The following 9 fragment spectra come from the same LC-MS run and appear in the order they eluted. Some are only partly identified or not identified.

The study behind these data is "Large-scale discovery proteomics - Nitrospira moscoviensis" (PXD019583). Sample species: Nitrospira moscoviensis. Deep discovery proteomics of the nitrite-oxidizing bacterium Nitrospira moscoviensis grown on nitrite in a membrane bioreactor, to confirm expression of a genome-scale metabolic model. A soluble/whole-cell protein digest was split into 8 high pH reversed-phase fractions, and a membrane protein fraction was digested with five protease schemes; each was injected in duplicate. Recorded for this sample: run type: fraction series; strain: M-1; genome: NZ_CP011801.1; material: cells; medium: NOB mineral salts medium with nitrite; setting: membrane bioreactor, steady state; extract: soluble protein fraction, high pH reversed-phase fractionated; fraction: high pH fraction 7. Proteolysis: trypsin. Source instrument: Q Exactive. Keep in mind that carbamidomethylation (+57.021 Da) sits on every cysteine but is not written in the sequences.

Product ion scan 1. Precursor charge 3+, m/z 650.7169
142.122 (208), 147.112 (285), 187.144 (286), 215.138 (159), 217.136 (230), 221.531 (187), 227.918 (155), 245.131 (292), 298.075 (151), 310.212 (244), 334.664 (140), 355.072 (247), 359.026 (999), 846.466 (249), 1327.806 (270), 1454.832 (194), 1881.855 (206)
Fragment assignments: y1 +K = 147.112, y5++ = 310.212, y12 = 1327.806, b2 +IT = 215.138, a2 = 187.144
Likeliest peptide: ITGITHPTGKPVEILFVK
Estimated probability: 0.60
Could also be: something else (prob. 0.40)
Measured neutral mass: 1949.129 Da

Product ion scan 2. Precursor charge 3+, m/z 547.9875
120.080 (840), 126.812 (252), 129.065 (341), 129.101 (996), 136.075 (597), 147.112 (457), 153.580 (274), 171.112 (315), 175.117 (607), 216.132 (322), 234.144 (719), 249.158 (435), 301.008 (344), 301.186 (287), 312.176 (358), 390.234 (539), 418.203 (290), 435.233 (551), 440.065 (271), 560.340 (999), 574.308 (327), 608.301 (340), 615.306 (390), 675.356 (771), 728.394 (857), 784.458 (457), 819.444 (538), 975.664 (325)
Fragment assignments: y1 +K = 147.112, y2 +S = 234.144, y4 +GV = 390.234, y6 +GL = 560.340, b2 +GA = 129.065, b6 = 615.306, b7 +L = 728.394, y1-H2O = 129.101, y2-H2O = 216.132, y8-NH3 = 784.458, int ATK = 301.186
Likeliest peptide: GATKEQLLQLGLGVSK
Estimated probability: 0.90
Could also be: none in contention
Measured neutral mass: 1640.941 Da

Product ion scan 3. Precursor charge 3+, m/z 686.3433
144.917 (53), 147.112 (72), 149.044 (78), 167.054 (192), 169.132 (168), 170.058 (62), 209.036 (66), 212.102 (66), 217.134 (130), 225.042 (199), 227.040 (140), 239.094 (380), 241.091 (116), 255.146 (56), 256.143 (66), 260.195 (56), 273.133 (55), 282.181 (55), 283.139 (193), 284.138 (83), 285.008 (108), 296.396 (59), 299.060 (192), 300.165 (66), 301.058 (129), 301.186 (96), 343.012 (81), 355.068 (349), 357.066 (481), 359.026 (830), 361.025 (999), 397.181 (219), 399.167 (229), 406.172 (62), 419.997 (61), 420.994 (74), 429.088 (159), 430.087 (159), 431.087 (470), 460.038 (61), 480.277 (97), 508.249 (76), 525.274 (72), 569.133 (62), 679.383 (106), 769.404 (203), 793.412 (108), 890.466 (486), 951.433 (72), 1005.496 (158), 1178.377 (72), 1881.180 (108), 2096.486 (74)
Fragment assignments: y1 +K = 147.112, y2 +L = 260.195, y4 +GY = 480.277, y6 +AQ = 679.383, y7 +N = 793.412, y8 +P = 890.466, y9 +D = 1005.496, b7 = 769.404, a2 = 217.134
Likeliest peptide: LMKPNANPWDPNAQGYLK
Estimated probability: 0.90
Could also be: none in contention
Measured neutral mass: 2056.008 Da

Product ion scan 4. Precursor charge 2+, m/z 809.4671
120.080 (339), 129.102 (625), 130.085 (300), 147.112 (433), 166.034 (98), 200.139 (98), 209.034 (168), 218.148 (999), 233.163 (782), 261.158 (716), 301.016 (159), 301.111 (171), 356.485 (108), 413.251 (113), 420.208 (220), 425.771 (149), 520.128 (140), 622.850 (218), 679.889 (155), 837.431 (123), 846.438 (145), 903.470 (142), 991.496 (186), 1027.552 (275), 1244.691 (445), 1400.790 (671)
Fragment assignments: y1 +K = 147.112, y2 +A = 218.148, y4 +SD = 420.208, y11 = 1244.691, y11++ = 622.850, b2 +FL = 261.158, b12 = 1400.790, y1-H2O = 129.102, y1-NH3 = 130.085, y2-H2O = 200.139, a2 = 233.163, immonium F = 120.080
Likeliest peptide: FLLPYRPVVISDAK
Estimated probability: 0.90
Could also be: none in contention
Measured neutral mass: 1616.920 Da

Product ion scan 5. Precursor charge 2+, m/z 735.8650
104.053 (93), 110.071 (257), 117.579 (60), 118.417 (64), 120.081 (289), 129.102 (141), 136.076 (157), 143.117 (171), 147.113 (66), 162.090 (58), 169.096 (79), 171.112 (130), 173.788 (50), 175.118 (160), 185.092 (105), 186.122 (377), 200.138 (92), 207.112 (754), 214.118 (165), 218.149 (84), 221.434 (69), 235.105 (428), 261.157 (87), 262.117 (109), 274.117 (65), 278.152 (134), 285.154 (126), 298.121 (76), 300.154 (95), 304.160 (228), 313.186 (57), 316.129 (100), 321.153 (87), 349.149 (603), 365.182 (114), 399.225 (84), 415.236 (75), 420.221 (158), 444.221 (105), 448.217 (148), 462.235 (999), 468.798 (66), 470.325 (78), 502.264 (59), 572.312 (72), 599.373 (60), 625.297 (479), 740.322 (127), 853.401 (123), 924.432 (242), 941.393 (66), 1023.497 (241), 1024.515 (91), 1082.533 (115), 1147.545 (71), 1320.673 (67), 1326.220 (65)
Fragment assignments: y1 +K = 147.113, y2 +M = 278.152, y3 +S = 365.182, y4 +P = 462.235, y5 +Y = 625.297, y6 +D = 740.322, y7 +L = 853.401, y8 +A = 924.432, y9 +V = 1023.497, b2 +SF = 235.105, b3 +N = 349.149, b4 +V = 448.217, y1-H2O = 129.102, y4-H2O = 444.221, a2 = 207.112, a3 = 321.153, a4 = 420.221, int VA-CO = 143.117, int VA = 171.112, int PS = 185.092, int NV-CO = 186.122, int NV = 214.118, int FN = 262.117, int PSM-H2O = 298.121, int ALD = 300.154, int NVV = 313.186, int PSM = 316.129, immonium M = 104.053, immonium F = 120.081, immonium Y = 136.076
Likeliest peptide: SFNVVALDYPSMK
Estimated probability: 0.99
Could also be: none in contention
Measured neutral mass: 1469.715 Da

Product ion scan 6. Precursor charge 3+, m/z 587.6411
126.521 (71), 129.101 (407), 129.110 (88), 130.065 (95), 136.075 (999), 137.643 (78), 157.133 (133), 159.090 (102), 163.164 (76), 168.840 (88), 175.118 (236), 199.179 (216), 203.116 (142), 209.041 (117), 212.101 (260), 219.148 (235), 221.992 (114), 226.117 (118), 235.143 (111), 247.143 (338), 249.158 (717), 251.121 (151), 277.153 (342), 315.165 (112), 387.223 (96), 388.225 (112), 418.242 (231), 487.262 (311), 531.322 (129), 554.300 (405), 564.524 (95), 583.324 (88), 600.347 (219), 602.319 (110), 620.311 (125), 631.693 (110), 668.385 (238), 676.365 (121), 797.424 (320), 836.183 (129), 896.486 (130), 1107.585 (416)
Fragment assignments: y1 +R = 175.118, y4 +GVS = 418.242, y5 +I = 531.322, y6 +H = 668.385, y7 +E = 797.424, y8 +V = 896.486, y10 +PN = 1107.585, y10++ = 554.300, b2 +YL = 277.153, a2 = 249.158, int PN = 212.101, int VF-CO = 219.148, int VF = 247.143, immonium Y = 136.075
Likeliest peptide: YLVFMPNVEHIGVSR
Estimated probability: 0.99
Could also be: none in contention
Measured neutral mass: 1759.901 Da

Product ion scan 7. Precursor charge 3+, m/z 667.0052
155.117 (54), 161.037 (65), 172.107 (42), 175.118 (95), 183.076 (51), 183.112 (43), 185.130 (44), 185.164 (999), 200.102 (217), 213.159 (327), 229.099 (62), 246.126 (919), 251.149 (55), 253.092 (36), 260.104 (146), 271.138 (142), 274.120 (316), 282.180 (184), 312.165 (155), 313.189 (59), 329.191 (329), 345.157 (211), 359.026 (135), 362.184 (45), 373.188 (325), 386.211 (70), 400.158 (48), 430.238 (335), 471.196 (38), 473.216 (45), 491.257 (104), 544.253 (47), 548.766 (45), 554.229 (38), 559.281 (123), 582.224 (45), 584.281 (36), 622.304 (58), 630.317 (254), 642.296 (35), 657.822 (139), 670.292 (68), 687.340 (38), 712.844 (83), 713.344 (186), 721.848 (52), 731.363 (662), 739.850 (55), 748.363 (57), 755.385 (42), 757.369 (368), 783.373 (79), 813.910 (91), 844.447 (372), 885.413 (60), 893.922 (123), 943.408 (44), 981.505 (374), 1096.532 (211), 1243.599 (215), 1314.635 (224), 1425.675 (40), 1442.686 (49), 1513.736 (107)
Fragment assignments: y1 +R = 175.118, y3 +PG = 329.191, y4 +T = 430.238, y5 +E = 559.281, y6 +A = 630.317, y7 +T = 731.363, y8 +L = 844.447, y9 +H = 981.505, y9++ = 491.257, y10 +D = 1096.532, y10++ = 548.766, y11 +F = 1243.599, y11++ = 622.304, y12 +A = 1314.635, y12++ = 657.822, y13 +Q = 1442.686, y13++ = 721.848, y14 +A = 1513.736, y14++ = 757.369, y15++ +I = 813.910, y16++ +C = 893.922, b2 +IV = 213.159, b3 +C = 373.188, y3-NH3 = 312.165, y5-H2O++ = 271.138, y13-NH3 = 1425.675, y13-H2O++ = 712.844, y14-H2O++ = 748.363, y16-NH3++ = 885.413, a2 = 185.164, int AQ-CO = 172.107, int AQ = 200.102, int CI-CO = 246.126, int HL = 251.149, int DH = 253.092, int VC = 260.104, int CI = 274.120, int CIA = 345.157, int FDH = 400.158, int AFDH = 471.196, int CIAQ = 473.216
Likeliest peptide: IVCIAQAFDHLTAETPGR
Estimated probability: 0.99
Could also be: none in contention
Measured neutral mass: 1997.994 Da

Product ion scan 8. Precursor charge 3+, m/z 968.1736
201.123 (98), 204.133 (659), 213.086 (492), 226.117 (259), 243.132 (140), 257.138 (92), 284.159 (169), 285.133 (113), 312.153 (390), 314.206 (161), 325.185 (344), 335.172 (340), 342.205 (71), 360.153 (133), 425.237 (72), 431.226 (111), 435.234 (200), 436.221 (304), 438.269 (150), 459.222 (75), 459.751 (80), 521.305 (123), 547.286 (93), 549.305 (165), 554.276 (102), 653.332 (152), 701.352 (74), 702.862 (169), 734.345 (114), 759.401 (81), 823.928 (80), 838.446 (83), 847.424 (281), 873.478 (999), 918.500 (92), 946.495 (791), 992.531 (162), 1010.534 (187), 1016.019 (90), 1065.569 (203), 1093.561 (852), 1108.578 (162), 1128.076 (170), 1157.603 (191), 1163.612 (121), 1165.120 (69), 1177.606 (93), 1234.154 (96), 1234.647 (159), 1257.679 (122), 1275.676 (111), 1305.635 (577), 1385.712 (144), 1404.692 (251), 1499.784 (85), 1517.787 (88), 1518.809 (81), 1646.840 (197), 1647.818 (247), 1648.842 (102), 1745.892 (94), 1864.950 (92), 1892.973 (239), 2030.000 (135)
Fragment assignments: y2 +GK = 204.133, y3 +M = 335.172, y4 +T = 436.221, y5 +I = 549.305, y8 +PQV = 873.478, y9 +H = 1010.534, y10 +F = 1157.603, y12 +EV = 1385.712, b6 = 734.345, b7 +L = 847.424, b8 +V = 946.495, b9 +F = 1093.561, b9++ = 547.286, b11 +PD = 1305.635, b11++ = 653.332, b12 +V = 1404.692, b12++ = 702.862, b13 +I = 1517.787, b13++ = 759.401, b14 +E = 1646.840, b14++ = 823.928, b15 +V = 1745.892, b16 +F = 1892.973, b17 +H = 2030.000, b19++ +PQ = 1128.076, b20++ +V = 1177.606, b21++ +I = 1234.154, y9-H2O = 992.531, b13-H2O = 1499.784, b22-H2O++ = 1275.676, a8 = 918.500, a9 = 1065.569, int PD = 213.086, int PQ = 226.117, int EL = 243.132, int FH-CO = 257.138, int FH = 285.133, int PDV = 312.153, int VIT = 314.206, int PQV = 325.185, int FPD = 360.153, int PDVI = 425.237, int PQVI = 438.269, int VFPD = 459.222, int PDVIE = 554.276, b21++ iso1 = 1234.647
Likeliest peptide: IYDRGELVFPDVIEVFHPQVITMGK
Estimated probability: 0.99
Could also be: none in contention
Measured neutral mass: 2901.499 Da

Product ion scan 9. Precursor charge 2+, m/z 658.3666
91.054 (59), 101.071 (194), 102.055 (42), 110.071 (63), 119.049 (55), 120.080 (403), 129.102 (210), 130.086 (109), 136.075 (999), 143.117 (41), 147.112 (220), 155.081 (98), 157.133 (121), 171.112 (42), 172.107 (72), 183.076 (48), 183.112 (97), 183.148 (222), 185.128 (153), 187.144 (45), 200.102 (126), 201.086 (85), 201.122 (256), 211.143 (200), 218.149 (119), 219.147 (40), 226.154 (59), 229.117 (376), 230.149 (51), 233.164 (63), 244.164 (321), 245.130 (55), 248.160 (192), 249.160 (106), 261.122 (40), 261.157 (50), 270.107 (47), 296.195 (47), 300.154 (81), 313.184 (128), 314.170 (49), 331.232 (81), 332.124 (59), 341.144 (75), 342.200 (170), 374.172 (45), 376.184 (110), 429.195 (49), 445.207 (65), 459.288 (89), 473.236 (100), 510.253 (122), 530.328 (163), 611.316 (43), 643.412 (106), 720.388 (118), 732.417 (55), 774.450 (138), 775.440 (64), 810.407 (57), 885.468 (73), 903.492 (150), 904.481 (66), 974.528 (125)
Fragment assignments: y1 +K = 147.112, y2 +A = 218.149, y3 +L = 331.232, y4 +Q = 459.288, y5 +A = 530.328, y6 +L = 643.412, y7 +M = 774.450, y8 +E = 903.492, y9 +A = 974.528, b2 +LD = 229.117, b3 +L = 342.200, y1-H2O = 129.102, y1-NH3 = 130.086, a2 = 201.122, int DLA = 300.154, int LAQ = 313.184, int LAE = 314.170, int AEM = 332.124, int EML = 374.172, int DLAE = 429.195, int LAEM = 445.207, immonium Q = 101.071, immonium E = 102.055
Likeliest peptide: LDLAEMLAQLAK
Estimated probability: 0.99
Could also be: none in contention
Measured neutral mass: 1314.719 Da